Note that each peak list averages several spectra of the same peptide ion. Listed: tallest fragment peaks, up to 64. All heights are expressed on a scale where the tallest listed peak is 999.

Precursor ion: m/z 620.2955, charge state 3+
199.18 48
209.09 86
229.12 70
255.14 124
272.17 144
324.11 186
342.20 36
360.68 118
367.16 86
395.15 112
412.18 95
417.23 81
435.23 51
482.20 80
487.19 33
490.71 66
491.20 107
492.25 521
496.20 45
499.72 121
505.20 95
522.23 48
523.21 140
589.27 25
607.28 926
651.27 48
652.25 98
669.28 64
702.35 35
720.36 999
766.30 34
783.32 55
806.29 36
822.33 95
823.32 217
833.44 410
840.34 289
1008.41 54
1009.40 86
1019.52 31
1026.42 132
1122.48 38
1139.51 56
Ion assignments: 272.17 y2 +PR, 435.23 y3 +Y, 492.25 y4 +G, 607.28 y5 +D, 720.36 y6 +L, 360.68 y6++, 833.44 y7 +L, 417.23 y7++, 1019.52 y8 +W, 412.18 b4, 669.28 b6 +QE, 783.32 b7 +N, 840.34 b8 +G, 1026.42 b9 +W, 1139.51 b10 +L, 255.14 y2-NH3, 589.27 y5-H2O, 702.35 y6-H2O, 209.09 b2-NH3, 324.11 b3-NH3, 395.15 b4-NH3, 522.23 b5-H2O, 523.21 b5-NH3, 651.27 b6-H2O, 652.25 b6-NH3, 766.30 b7-NH3, 822.33 b8-H2O, 823.32 b8-NH3, 1008.41 b9-H2O, 1009.40 b9-NH3, 1122.48 b10-NH3, 229.12 internal-LD, 342.20 internal-LLD, 487.19 internal-ENGW
Best match: QPDAQENGWLLDGYPR (confidence 0.99)
Formula: C82H119N23O27 | Theoretical neutral mass: 1857.8646 Da | Intensity explained: 89% | Order not fixed by the main ion series: Q1-A4, Q5-E6, P15-R16

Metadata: The analysed material came from Zea mays. Fragmentation was carried out by CID.